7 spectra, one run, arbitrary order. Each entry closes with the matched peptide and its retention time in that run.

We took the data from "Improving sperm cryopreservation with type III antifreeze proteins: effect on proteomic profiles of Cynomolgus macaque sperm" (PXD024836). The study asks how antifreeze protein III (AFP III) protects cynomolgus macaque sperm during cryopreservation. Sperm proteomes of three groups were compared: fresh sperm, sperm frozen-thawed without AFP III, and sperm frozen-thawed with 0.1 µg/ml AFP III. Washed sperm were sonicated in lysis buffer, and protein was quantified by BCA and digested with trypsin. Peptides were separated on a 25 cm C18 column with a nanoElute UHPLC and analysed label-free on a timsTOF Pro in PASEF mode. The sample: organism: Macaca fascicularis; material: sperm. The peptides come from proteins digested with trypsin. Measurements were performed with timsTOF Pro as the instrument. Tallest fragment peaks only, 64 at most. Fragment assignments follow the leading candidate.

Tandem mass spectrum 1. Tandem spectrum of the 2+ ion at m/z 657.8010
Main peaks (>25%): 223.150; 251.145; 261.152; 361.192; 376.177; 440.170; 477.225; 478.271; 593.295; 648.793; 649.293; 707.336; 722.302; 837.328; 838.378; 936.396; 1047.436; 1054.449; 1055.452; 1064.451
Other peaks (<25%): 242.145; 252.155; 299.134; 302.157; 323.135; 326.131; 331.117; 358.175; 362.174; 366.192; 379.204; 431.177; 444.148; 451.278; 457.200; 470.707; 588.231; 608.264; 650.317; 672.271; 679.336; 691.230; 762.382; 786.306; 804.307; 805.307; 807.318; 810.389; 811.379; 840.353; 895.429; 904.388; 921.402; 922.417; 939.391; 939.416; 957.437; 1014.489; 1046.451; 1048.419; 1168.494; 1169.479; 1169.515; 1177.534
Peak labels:
261.152 → y2 +NK
376.177 → y3 +N(deam)
477.225 → y4 +T
608.264 → y5 +M
722.302 → y7 +GG
837.328 → y8 +D
936.396 → y9 +V
1064.451 → y10 +Q
1177.534 → y11 +L
251.145 → b2 +HL
379.204 → b3 +Q
478.271 → b4 +V
593.295 → b5 +D
650.317 → b6 +G
707.336 → b7 +G
838.378 → b8 +M
939.416 → b9 +T
1054.449 → b10 +N(deam)
1168.494 → b11 +N
1046.451 → y10-18
1047.436 → y10-17
361.192 → b3-18
362.174 → b3-17
921.402 → b9-18
223.150 → a2
648.793 → precursor-18^2
649.293 → precursor-17^2
242.145 → int LQ
331.117 → int TN(deam)N
Peptide call: HLQVDGGMTN(deam)NK (98%)
RT (min): 7.5

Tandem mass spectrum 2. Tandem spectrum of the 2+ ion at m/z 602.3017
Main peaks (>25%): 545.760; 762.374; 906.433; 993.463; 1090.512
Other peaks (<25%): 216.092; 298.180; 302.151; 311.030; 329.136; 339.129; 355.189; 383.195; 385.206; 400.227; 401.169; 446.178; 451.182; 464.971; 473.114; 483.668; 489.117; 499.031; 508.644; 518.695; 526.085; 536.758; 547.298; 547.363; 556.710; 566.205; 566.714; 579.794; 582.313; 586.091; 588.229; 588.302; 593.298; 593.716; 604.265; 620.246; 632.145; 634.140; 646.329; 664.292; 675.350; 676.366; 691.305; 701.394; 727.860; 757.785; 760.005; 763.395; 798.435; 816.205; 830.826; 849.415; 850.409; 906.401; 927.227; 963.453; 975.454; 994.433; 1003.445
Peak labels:
400.227 → y3 +PQR
547.298 → y4 +F
675.350 → y5 +Q
762.374 → y6 +S
849.415 → y7 +S
906.433 → y8 +G
993.463 → y9 +S
1090.512 → y10 +P
545.760 → y10^2
355.189 → b4
383.195 → y3-17
975.454 → y9-18
536.758 → y10-18^2
593.298 → precursor-18^2
Peptide call: LPSGSSQFPQR (99%)
RT (min): 15.5

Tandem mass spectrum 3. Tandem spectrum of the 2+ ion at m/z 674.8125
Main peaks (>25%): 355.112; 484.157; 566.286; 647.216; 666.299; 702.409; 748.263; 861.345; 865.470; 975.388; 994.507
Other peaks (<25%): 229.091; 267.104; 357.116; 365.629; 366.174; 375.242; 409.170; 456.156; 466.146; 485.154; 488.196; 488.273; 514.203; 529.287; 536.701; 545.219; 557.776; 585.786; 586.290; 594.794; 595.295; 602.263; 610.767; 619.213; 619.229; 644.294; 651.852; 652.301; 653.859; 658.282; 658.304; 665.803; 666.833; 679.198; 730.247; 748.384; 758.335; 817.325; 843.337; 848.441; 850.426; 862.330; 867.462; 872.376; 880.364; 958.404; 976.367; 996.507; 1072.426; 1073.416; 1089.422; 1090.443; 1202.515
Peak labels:
488.273 → y4
702.409 → y6 +TI
865.470 → y7 +Y
994.507 → y8 +E
566.286 → y9^2 +H
594.794 → y10^2 +G
355.112 → b3 +C(cam)GH
484.157 → b4 +E
647.216 → b5 +Y
748.263 → b6 +T
861.345 → b7 +I
975.388 → b8 +N
488.196 → b8^2
1089.422 → b9 +N
545.219 → b9^2
1202.515 → b10 +L
848.441 → y7-17
557.776 → y9-17^2
585.786 → y10-18^2
586.290 → y10-17^2
466.146 → b4-18
730.247 → b6-18
365.629 → b6-18^2
843.337 → b7-18
536.701 → b9-17^2
456.156 → a4
665.803 → precursor-18^2
666.299 → precursor-17^2
229.091 → int NN
267.104 → int HE
Peptide call: C(cam)GHEYTINNLK (99%)
RT (min): 16.4

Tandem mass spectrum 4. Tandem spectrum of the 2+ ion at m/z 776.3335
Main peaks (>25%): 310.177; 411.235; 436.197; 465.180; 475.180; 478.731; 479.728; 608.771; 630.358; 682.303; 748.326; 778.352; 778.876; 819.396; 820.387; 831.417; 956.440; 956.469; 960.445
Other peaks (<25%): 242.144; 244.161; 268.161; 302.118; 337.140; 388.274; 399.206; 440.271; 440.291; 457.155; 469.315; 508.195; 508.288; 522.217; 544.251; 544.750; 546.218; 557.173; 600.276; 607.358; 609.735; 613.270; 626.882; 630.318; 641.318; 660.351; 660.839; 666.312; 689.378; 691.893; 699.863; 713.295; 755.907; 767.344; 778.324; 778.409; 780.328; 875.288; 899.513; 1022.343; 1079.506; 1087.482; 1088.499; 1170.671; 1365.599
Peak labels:
819.396 → y6
478.731 → y7^2 +H
544.251 → y8^2 +M
608.771 → y9^2 +E
682.303 → y10^2 +F
465.180 → b4
1022.343 → b8
875.288 → b7-18
544.750 → y8^2 isotope
Peptide call: GMFEMHC(cam)EELIR (99%)
RT (min): 45.5

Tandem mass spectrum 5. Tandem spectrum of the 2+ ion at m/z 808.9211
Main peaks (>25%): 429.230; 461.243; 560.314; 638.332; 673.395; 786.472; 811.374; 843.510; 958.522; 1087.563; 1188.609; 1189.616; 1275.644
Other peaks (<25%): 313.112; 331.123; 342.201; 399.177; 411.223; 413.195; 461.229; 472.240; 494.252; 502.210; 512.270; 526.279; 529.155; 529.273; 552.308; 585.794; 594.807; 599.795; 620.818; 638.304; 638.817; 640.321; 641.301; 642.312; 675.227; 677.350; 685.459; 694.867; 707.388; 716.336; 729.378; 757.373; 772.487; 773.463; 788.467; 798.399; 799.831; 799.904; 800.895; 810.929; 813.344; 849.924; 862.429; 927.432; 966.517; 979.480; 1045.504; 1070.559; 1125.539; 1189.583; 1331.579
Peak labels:
461.243 → y4
560.314 → y5 +V
673.395 → y6 +L
786.472 → y7 +I
843.510 → y8 +G
958.522 → y9 +N(deam)
1087.563 → y10 +E
1188.609 → y11 +T
594.807 → y11^2
1275.644 → y12 +S
638.332 → y12^2
694.867 → y13^2 +I
342.201 → b3 +DLI
429.230 → b4 +S
585.794 → y11-18^2
411.223 → b4-18
512.270 → b5-18
641.301 → b6-18
813.344 → b8-18
927.432 → b9-17
799.904 → precursor-18^2
1189.616 → y11 isotope
Peptide call: DLISTEN(deam)GILVTQGR (99%)
RT (min): 49.5

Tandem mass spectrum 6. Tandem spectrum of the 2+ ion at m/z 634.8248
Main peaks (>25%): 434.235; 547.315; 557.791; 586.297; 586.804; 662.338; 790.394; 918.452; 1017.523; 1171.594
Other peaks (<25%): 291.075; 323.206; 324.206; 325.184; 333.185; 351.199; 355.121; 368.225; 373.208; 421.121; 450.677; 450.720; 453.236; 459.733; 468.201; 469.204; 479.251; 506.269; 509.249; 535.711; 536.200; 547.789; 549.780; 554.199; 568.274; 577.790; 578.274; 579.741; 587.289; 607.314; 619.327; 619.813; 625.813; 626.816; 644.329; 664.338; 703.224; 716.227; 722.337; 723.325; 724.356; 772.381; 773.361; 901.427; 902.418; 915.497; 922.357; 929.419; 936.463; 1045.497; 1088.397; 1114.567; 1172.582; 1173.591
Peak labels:
333.185 → y3 +SAR
434.235 → y4 +T
547.315 → y5 +L
662.338 → y6 +D
790.394 → y7 +Q
918.452 → y8 +Q
459.733 → y8^2
1017.523 → y9 +V
1114.567 → y10 +P
557.791 → y10^2
1171.594 → y11 +G
586.297 → y11^2
351.199 → b4
479.251 → b5 +Q
607.314 → b6 +Q
722.337 → b7 +D
936.463 → b9 +LT
644.329 → y6-18
772.381 → y7-18
773.361 → y7-17
901.427 → y8-17
450.720 → y8-18^2
577.790 → y11-17^2
323.206 → a4
625.813 → precursor-18^2
325.184 → int PVQ
586.804 → y11^2 isotope
Peptide call: PGPVQQDLTSAR (99%)
RT (min): 13.9

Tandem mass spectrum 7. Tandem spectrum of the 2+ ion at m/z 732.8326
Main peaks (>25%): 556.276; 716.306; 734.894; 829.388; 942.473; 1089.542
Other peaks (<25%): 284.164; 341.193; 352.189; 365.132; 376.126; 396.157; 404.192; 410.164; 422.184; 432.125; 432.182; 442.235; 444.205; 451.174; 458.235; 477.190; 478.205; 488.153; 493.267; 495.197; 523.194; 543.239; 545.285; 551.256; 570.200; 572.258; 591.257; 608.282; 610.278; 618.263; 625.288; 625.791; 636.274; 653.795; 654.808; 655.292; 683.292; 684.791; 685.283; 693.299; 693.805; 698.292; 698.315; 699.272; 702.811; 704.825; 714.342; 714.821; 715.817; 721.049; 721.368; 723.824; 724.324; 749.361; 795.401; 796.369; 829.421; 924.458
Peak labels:
284.164 → y2 +HK
341.193 → y3 +G
442.235 → y4 +T
556.276 → y5 +N
716.306 → y6 +C(cam)
829.388 → y7 +L
942.473 → y8 +L
1089.542 → y9 +F
545.285 → y9^2
625.288 → y10^2 +C(cam)
653.795 → y11^2 +G
376.126 → b4
523.194 → b5 +F
636.274 → b6 +L
749.361 → b7 +L
698.292 → y6-18
699.272 → y6-17
924.458 → y8-18
618.263 → b6-18
495.197 → a5
608.282 → a6
721.368 → a7
723.824 → precursor-18^2
724.324 → precursor-17^2
478.205 → int GC(cam)FL
Peptide call: GTGC(cam)FLLC(cam)NTGHK (99%)
RT (min): 27.8